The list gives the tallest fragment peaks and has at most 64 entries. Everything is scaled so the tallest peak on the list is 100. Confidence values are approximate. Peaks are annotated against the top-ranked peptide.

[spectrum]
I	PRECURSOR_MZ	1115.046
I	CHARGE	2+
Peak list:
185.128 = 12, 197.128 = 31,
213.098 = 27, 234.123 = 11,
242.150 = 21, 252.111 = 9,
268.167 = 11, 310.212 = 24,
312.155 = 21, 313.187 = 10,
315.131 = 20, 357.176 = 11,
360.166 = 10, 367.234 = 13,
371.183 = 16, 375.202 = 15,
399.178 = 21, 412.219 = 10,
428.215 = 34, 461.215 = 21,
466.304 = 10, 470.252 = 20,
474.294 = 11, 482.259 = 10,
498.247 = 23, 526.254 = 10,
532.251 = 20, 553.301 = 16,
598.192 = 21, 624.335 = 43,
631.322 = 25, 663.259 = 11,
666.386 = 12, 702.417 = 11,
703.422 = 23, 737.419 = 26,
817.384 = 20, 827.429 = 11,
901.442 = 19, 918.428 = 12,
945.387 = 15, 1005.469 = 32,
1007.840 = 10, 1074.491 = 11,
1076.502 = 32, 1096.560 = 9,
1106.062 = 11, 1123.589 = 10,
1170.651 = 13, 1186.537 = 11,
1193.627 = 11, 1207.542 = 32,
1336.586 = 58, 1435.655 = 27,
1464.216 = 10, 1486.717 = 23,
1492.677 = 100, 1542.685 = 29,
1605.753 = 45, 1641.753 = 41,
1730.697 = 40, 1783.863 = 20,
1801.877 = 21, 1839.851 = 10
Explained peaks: 213.098 is y2 +GH | 360.166 is y3 +F | 461.215 is y4 +T | 532.251 is y5 +A | 631.322 is y6 +V | 817.384 is y8 +GE | 918.428 is y9 +T | 1005.469 is y10 +S | 1076.502 is y11 +A | 1207.542 is y12 +M | 1336.586 is y13 +E | 1435.655 is y14 +V | 1492.677 is y15 +G | 1605.753 is y16 +L | 1801.877 is y18 +PV | 901.442 is y18++ | 185.128 is b2 +LA | 242.150 is b3 +G | 313.187 is b4 +A | 428.215 is b5 +D | 624.335 is b7 +PV | 737.419 is b8 +L | 1783.863 is y18-H2O | 197.128 is int(PV) | 310.212 is int(PVL) | 312.155 is int(DPV) | 315.131 is int(AGAD) | 357.176 is int(GEVA) | 367.234 is int(PVLG) | 466.304 is int(PVLGV)
Best match: LAGADPVLGVEMASTGEVATFGH
Confidence: confident
Not ruled out: n/a
PTMs: none; Formula: C97H153N25O33S; Explained intensity: 60%; Cleavages seen: 18 of 22; From protein: Multifunctional protein URA2 (URA2, P07259); Specificity: one end was not made by the enzyme; Order not fixed by the main ion series: L1-A2, P6-V7, G16-E17, G22-H23

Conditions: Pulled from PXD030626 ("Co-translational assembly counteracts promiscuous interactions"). Origin (species): Saccharomyces cerevisiae. The sample: material: affinity pull-down eluate. Proteins were proteolysed with trypsin. Instrument of acquisition: Orbitrap Fusion Lumos. The software merged each recognised isotope cluster into one peak at charge 1.